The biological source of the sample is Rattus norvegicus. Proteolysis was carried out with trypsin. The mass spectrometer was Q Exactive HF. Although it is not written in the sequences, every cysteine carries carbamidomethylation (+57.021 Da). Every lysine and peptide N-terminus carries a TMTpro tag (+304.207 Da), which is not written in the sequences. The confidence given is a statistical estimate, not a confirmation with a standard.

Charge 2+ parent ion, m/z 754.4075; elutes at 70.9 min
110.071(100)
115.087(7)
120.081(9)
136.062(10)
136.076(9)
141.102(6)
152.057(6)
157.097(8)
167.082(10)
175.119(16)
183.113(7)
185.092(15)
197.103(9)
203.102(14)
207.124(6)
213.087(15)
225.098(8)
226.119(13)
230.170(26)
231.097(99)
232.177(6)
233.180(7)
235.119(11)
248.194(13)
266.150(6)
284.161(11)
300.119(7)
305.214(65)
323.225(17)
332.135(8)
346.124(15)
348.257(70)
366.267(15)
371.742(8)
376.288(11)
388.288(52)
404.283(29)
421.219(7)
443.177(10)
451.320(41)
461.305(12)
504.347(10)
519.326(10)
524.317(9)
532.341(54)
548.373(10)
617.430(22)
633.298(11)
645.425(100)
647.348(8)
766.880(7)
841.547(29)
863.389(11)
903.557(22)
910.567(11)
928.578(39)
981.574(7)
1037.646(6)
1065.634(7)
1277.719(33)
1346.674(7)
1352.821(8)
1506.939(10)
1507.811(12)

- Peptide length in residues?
  11 residues in total.

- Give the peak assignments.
  - 231.097: y2 +PD
- 346.124: y3 +D
- 443.177: y4 +P
- 863.389: y8
- 404.283: b1 +V
- 532.341: b2 +Q
- 645.425: b3 +I
- 841.547: b5 +PV
- 928.578: b6 +S
- 1065.634: b7 +H
- 1277.719: b9 +PD
- 213.087: y2-H2O
- 910.567: b6-H2O
- 524.317: b7-H2O²⁺
- 376.288: a1
- 504.347: a2
- 617.430: a3
- 1037.646: a7
- 1507.811: p
- 197.103: int(SH-CO)
- 207.124: int(HP-CO)
- 225.098: int(SH)
- 235.119: int(HP)
- 266.150: int(PVS-H2O)
- 284.161: int(PVS)
- 421.219: int(PVSH)
- 633.298: int(PVSHPD)
- 110.071: Imm-H
- 305.214: cleaved tag

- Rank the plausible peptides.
  VQIPVSHPDPD
Assignment confidence: 99%

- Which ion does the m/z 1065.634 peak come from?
  The peak at m/z 1065.634 is assigned to b7, which represents the first 7 residues (VQIPVSH), charge 1+.